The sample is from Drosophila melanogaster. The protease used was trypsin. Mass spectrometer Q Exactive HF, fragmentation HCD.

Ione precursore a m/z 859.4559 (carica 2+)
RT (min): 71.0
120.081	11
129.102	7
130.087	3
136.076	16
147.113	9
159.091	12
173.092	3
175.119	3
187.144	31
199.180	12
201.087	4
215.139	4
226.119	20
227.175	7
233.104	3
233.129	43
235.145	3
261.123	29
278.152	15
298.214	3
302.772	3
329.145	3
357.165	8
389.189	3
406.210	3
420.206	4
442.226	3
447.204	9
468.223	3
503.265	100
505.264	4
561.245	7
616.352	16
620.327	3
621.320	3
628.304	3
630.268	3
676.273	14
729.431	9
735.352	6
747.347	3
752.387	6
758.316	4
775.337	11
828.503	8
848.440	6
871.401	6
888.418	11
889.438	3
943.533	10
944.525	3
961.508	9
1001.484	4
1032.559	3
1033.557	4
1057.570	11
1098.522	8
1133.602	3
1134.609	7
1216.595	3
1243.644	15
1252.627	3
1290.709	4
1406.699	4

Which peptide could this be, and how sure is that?
TLPYWNDVIIPQMK
Probability correct: 0.99

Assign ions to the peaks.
{"503.27": "y4", "187.14": "a2", "261.12": "y2-17", "226.12": "int PQ", "616.35": "y5", "136.08": "imm(Y)", "1243.64": "y10", "278.15": "y2", "676.27": "int PYWND", "159.09": "imm(W)", "199.18": "int II-28", "775.34": "int PYWNDV", "1057.57": "y9", "943.53": "y8", "729.43": "y6", "147.11": "y1", "447.20": "int PYW", "828.50": "y7", "561.25": "int PYWN", "129.10": "y1-18", "227.18": "int II", "752.39": "y12^2", "215.14": "b2", "1406.70": "y11", "130.09": "y1-17", "442.23": "int NDVI", "389.19": "y3-17", "329.15": "int NDV", "406.21": "y3"}